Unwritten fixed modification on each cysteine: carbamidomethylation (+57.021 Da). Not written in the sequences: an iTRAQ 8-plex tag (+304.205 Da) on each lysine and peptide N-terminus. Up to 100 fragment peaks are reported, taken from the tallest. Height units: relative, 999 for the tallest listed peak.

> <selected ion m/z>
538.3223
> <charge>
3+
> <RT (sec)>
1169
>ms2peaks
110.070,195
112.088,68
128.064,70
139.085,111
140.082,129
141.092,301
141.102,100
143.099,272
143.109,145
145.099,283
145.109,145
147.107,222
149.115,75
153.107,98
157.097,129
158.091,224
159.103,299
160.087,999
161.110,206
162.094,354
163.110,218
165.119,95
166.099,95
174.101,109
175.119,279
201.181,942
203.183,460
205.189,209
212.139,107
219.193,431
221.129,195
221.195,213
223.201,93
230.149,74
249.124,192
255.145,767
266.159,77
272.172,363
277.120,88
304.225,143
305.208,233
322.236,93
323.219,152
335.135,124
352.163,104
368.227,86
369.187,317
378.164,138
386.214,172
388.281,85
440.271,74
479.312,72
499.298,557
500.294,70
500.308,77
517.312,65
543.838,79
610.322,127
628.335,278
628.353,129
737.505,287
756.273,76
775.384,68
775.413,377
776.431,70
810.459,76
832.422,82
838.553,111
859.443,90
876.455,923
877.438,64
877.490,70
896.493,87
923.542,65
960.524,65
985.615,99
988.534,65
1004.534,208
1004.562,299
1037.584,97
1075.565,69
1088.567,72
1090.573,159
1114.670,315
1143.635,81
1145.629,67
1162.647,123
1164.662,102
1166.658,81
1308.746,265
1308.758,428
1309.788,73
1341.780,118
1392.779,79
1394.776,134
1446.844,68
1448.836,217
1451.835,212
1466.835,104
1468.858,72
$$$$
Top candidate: KTFEINPR
Probability correct: 0.99
Mods: only the fixed ones
Molecular formula: C59[13C]14H121N19[15N]2O19
Monoisotopic mass: 1611.9558 Da
Explained intensity: 30%
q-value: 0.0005
Species: Mus musculus
Measured neutral mass: 1611.945 Da
Order taken from the database: none
Peak assignments: imm(R-17) (112.088), y1-17 (158.091), y1 (175.119), y2-17 (255.145), y2 (272.172), y3-17 (369.187), internal TFE (378.164), y3 (386.214), y4 (499.298), y5-18 (610.322), y5 (628.335), b1 (737.505), y6 (775.413), b2 (838.553), y7-17 (859.443), y7 (876.455), b3 (985.615), b4 (1114.670), b6 (1341.780)

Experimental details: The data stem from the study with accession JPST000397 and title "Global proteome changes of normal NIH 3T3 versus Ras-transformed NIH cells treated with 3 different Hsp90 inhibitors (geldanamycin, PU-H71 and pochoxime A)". This sample is of Mus musculus origin. The sample: material: cultured fibroblast cells; time: 24 h treatment; medium: DMEM with 10% fetal bovine serum; mixed in run: normal NIH-3T3 and Ras-transformed NIH-3T3 cells treated with vehicle (DMSO), geldanamycin, PU-H71 or pochoxime A. The digest was prepared with trypsin. Which instrument? TripleTOF 5600.